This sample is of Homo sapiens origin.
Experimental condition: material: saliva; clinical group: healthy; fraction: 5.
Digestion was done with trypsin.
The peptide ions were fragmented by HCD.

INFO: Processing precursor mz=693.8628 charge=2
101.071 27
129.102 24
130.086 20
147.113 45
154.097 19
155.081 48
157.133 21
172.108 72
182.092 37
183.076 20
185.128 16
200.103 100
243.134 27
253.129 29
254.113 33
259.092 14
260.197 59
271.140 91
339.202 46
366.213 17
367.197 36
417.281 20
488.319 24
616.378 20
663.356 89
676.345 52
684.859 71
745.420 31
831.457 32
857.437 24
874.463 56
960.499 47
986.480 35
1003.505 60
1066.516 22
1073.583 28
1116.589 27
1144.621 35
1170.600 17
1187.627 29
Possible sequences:
1. QAALEEEQAR(cit)LK | tentative
2. QAALEEEQ(deam)ARLK | tentative
Protein: Phosphatidylinositol-binding clathrin assembly protein (PICALM, Q13492); Position in protein: 325-336; Neutral mass: 1385.711 Da
Matched peaks, taking the likeliest candidate: b2 at 200.103, b3 at 271.140, a2 at 172.108, prec-H2O^2 at 684.859, y8 at 1003.505, y2 at 260.197, y7 at 874.463, y1 at 147.113, b2-H2O at 182.092, b4-NH3 at 367.197, y8-NH3 at 986.480, b3-NH3 at 254.113, y6 at 745.420, b3-H2O at 253.129, y10 at 1187.627, y9 at 1116.589, a1 at 101.071, internal LE at 243.134, y7-NH3 at 857.437, y1-H2O at 129.102, y4 at 488.319, internal AL-CO at 157.133, y5 at 616.378, b2-NH3 at 183.076, y3 at 417.281, y1-NH3 at 130.086, y10-NH3 at 1170.600, b4-H2O at 366.213, internal AL at 185.128, internal EE at 259.092